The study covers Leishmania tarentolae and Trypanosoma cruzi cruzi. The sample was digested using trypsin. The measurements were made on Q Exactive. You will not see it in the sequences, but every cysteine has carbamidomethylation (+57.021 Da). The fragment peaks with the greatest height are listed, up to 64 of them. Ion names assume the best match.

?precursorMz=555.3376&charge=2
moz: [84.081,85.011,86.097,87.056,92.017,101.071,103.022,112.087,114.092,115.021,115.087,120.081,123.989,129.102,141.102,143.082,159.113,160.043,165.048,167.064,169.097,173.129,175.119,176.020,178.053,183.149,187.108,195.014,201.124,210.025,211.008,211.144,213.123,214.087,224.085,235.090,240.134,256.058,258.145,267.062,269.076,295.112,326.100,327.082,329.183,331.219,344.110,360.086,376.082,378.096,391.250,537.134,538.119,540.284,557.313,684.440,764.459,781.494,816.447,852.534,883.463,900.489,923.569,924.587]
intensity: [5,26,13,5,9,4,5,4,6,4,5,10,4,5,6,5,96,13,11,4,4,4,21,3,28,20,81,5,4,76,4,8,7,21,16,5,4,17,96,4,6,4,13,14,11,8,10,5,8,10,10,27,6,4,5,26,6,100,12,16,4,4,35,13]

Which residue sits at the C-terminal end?
That is arginine (R).

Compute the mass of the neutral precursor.
Applying (m/z − 1.00728) × 2 yields 1108.661 Da.

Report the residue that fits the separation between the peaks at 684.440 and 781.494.
The observed gap, 97.054, agrees with the residue mass of proline (P), 97.053.

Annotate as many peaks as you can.
y1 +R at 175.119, y6 at 684.440, y7 +P at 781.494, y7^2 at 391.250, y8 +A at 852.534, y9 +A at 923.569, b2 +SV at 187.108, b3 +A at 258.145, b4 +A at 329.183, b2-H2O at 169.097, b3-H2O at 240.134, a2 at 159.113, internal AA-CO at 115.087, internal AA at 143.082, internal IS-CO at 173.129, internal PI-CO at 183.149, internal IS at 201.124, internal PI at 211.144, imm(L/I) at 86.097, imm(R-NH3) at 112.087

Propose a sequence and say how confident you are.
SVAAPPISVIR (99%)